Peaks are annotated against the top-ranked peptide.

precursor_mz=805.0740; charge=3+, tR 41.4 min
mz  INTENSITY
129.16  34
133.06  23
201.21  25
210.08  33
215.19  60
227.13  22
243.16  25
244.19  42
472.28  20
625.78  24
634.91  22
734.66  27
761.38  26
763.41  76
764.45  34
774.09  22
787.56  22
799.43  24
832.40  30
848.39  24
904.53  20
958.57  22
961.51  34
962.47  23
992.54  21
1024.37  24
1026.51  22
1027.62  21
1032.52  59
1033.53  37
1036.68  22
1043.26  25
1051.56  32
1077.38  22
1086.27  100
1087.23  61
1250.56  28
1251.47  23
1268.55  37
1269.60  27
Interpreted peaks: 1086.27 -> y_19²⁺; 215.19 -> a_2; 1032.52 -> y_9; 1033.53 -> y_9 M+1; 1268.55 -> b_11; 129.16 -> y_1-H2O; 961.51 -> y_8; 832.40 -> y_7; 1250.56 -> b_11-H2O; 1269.60 -> b_11 M+1; 761.38 -> y_6; 201.21 -> b_4²⁺; 243.16 -> b_2; 625.78 -> b_11-H2O²⁺; 799.43 -> prec-H2O³⁺; 1251.47 -> b_11-H2O M+1; 962.47 -> y_8 M+1; 634.91 -> b_11²⁺; 992.54 -> b_9-H2O
Proposed peptides: {"ELSAERPLNEQ[Deamidated]IAEAEEDKIK": "80%", "ELSAERPLN[Deamidated]EQIAEAEEDKIK": "5%"}
The doubt is over which residue is modified.
Source protein: Secretogranin-3 (SCG3, Q8WXD2)
Position in protein: 35-55
Protein's organism: Homo sapiens
Measured neutral mass: 2412.200 Da

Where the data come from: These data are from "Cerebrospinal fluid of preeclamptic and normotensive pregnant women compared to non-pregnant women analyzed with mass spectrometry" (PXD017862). Source organism: Homo sapiens. The study asks whether pregnancy-related proteins in cerebrospinal fluid are associated with preeclampsia. CSF collected at spinal anesthesia from preeclamptic women, normotensive pregnant women and non-pregnant women was compared by label-free proteomics. Recorded for this sample: material: cerebrospinal fluid. Digestion of the proteins employed trypsin. Fragmentation by HCD; spectra measured on Orbitrap Fusion Lumos. Fragments were measured at unit resolution, so match them within 0.5 m/z.